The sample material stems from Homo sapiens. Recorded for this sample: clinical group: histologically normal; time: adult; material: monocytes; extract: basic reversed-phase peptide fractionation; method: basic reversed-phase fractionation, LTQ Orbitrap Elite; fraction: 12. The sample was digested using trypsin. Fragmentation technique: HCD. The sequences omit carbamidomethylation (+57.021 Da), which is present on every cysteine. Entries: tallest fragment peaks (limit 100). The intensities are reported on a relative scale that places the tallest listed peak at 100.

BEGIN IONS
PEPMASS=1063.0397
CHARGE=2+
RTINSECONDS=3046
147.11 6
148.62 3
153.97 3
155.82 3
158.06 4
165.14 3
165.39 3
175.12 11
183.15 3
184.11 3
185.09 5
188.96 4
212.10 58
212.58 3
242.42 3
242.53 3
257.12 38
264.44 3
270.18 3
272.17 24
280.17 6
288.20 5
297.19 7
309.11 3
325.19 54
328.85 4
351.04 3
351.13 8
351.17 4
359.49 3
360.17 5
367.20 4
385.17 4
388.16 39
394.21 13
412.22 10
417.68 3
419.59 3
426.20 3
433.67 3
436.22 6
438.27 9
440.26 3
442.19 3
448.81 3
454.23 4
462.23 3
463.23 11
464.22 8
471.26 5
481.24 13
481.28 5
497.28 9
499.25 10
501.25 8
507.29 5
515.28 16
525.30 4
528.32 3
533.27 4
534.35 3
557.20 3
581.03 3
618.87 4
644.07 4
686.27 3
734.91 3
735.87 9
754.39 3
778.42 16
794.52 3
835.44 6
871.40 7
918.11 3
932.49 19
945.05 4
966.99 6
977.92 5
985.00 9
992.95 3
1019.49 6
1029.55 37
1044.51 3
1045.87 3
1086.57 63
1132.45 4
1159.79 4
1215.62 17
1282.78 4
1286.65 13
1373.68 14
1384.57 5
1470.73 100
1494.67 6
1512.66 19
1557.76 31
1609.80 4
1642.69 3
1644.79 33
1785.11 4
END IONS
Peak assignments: 175.12 y1 +R, 272.17 y2 +P, 440.26 y4 +PA, 497.28 y5 +G, 778.42 y8 +PPS, 835.44 y9 +G, 932.49 y10 +P, 1029.55 y11 +P, 515.28 y11++, 1086.57 y12 +G, 1215.62 y13 +E, 1286.65 y14 +A, 1373.68 y15 +S, 1470.73 y16 +P, 735.87 y16++, 1557.76 y17 +S, 1644.79 y18 +S, 985.00 y21++ +PNL, 481.28 b4, 351.17 b3-NH3, 184.11 internal PN-CO, 185.09 internal SP, 212.10 internal PN, 325.19 internal PNL, 385.17 internal PSAE, 412.22 internal PNLS, 436.22 internal PGPPS, 442.19 internal PSAEG, 499.25 internal PNLSS, 533.27 internal PPGPPS
Best hit: [+43.0058]-LPNLSSPSAEGPPGPPSGPAPR - secure, 99%
Mods: carbamylation on the N-terminus
Formula: C92H145N27O31
Neutral mass: 2124.065 Da
Order not shown by the fragments: P2-L4, P15-S17, P19-A20